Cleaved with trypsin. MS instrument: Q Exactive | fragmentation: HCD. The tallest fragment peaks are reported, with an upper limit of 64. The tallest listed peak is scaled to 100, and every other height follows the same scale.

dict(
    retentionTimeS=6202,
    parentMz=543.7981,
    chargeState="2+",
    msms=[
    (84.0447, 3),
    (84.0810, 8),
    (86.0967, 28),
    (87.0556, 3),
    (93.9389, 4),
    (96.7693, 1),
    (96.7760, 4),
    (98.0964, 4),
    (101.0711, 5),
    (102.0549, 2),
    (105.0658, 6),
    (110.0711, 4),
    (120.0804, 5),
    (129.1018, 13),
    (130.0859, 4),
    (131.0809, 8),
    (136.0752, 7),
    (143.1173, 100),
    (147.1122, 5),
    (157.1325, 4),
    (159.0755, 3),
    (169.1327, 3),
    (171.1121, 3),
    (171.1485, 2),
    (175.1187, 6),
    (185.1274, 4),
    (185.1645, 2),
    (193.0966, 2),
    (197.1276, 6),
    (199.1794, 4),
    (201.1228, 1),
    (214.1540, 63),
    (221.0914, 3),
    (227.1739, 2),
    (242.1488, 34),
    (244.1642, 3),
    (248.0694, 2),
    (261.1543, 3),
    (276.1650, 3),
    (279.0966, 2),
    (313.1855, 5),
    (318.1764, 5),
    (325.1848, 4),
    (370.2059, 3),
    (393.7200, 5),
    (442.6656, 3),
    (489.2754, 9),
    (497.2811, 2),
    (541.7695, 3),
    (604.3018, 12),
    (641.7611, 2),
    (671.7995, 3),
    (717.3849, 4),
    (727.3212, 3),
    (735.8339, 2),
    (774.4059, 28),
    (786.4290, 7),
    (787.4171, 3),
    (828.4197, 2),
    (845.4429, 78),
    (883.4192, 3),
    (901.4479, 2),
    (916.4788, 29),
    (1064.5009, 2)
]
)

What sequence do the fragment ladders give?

The precursor ion at m/z 543.7981 carries charge 2+, so its neutral mass is 1085.582 Da.

Series: y; read from: C-terminus; start: water plus a proton (19.018):
y1 175.1187: +156.1009 = R
y2 276.1650: +101.0463 = T
y4 489.2754: +213.1104 = a gap that may be G + R, or N + V (this step gives no order)
y5 604.3018: +115.0264 = D
y6 717.3849: +113.0831 = L/I
y7 774.4059: +57.0210 = G
y8 845.4429: +71.0370 = A
y9 916.4788: +71.0359 = A
Mass difference, last y ion to MH+: 170.11 = L/I with the terminal +57.02

b series read N-terminus first; origin at a proton (1.007):
b1 171.1121: +170.1048 = L/I with the terminal +57.02
b2 242.1488: +71.0367 = A
b3 313.1855: +71.0367 = A
b4 370.2059: +57.0204 = G

Putting the steps together: [+57.0215]-LAAGLD<gap 213.1104>TR. This is not a full sequence. I and L are not distinguished.

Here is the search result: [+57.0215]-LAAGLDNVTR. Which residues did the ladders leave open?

The gap of 213.1104 is NV, calculated 213.111.
Peptide mass: 1085.583 Da (calculated).

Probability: 0.85
Annotation: {"y1": 175.1187, "y2": 276.1650, "y4": 489.2754, "y5": 604.3018, "y6": 717.3849, "y7": 774.4059, "y8": 845.4429, "y9": 916.4788, "b1": 171.1121, "b2": 242.1488, "b3": 313.1855, "b4": 370.2059, "y8-NH3": 828.4197, "a1": 143.1173, "a2": 214.1540, "internal VT": 201.1228, "Imm-L/I": 86.0967, "Imm-N": 87.0556}